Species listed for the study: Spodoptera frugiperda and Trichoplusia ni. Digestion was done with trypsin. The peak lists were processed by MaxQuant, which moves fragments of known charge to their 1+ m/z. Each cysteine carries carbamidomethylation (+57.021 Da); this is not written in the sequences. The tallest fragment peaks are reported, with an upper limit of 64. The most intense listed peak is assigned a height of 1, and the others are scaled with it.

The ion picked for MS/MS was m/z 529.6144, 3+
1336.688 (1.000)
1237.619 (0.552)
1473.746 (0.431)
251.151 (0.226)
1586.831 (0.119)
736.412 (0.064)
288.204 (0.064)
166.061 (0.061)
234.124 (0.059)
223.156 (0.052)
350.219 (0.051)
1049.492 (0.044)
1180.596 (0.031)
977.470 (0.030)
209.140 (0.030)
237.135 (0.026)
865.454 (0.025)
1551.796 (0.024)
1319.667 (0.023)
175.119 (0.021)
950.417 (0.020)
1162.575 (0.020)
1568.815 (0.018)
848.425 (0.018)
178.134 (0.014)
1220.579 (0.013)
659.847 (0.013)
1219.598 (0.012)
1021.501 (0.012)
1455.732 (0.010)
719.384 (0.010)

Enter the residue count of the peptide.
The peptide has 13 residues.

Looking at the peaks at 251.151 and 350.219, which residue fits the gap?
With a residue mass of 99.068, valine (V) matches the gap of 99.068.

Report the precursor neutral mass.
1585.821 Da, i.e. (m/z − 1.00728) × 3.

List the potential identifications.
* LHVGSVEEYRELR: 0.99

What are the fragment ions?
175.12 y1, 288.20 y2, 736.41 y5, 865.45 y6, 1180.60 y9, 1237.62 y10, 1336.69 y11, 1473.75 y12, 251.15 b2, 350.22 b3, 719.38 y5-17, 848.43 y6-17, 977.47 y7-17, 1219.60 y10-18, 1319.67 y11-17, 659.85 y11-18(2+), 1455.73 y12-18, 223.16 a2, 1586.83 precursor, 209.14 internal-HV-28, 237.14 internal-HV

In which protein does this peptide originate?
T-complex protein 1 subunit epsilon (LOC113504153, A0A7E5WP28, Trichoplusia ni), residues 267 to 279.

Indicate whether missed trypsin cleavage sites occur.
The sequence shows 1: after R10.

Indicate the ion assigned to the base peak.
m/z 1336.688 is y11: the last 11 residues (VGSVEEYRELR), charge 1+.

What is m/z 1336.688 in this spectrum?
You are looking at y11 at m/z 1336.688, which corresponds to the last 11 residues (VGSVEEYRELR), charge 1+.